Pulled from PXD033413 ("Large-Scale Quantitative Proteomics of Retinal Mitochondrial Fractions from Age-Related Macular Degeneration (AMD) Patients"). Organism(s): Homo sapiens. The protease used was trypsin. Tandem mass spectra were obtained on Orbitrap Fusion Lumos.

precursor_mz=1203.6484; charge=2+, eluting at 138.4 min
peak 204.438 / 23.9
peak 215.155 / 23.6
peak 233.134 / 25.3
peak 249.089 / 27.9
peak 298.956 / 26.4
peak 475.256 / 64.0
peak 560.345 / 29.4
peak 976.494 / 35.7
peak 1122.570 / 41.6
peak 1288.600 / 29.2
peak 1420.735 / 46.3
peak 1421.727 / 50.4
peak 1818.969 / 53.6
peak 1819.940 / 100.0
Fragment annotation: y11 (1122.570); y14 +NAI (1420.735); y18 (1818.969); b4 (475.256); y10-17 (976.494); int(TM[Oxidation]) (249.089); y14 iso1 (1421.727)
Peptide candidates:
  IITM[Oxidation]LPTSINAIEAYSGANGILK (prob. 60%)
  none of these (prob. 40%)
Neutral mass: 2405.282 Da